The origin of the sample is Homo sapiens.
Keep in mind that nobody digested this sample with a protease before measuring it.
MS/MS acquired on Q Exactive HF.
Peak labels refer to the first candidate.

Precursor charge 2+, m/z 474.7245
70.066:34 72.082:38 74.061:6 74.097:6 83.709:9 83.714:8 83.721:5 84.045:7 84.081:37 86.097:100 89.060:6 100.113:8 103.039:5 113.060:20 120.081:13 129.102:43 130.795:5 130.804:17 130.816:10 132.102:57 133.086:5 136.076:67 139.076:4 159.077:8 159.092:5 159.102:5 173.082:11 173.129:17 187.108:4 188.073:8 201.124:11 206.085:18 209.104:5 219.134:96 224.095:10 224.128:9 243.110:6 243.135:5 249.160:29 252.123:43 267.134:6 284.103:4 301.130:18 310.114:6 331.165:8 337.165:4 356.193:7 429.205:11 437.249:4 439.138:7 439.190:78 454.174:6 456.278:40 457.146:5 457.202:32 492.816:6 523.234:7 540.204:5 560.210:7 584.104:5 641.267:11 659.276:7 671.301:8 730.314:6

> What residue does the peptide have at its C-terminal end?
The residue is leucine or isoleucine (L/I).

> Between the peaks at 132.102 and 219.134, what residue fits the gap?
The difference is 87.032, which corresponds to serine (S), residue mass 87.032.

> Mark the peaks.
| m/z | ion |
|---|---|
| 132.102 | y1 |
| 219.134 | y2 |
| 301.130 | b2 |
| 560.210 | b5 |
| 659.276 | b6 |
| 730.314 | b7 |
| 201.124 | y2-H2O |
| 641.267 | b6-H2O |
| 310.114 | int(HGD) |
| 72.082 | V immonium |
| 86.097 | L/I immonium |
| 136.076 | Y immonium |

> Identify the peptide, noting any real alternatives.
YHGDSVASL - 99%

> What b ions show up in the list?
b2, b5, b6 and b7.

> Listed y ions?
y1 and y2.

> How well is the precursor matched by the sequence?
The m/z calculates to 474.7247, so the error is -0.4 ppm.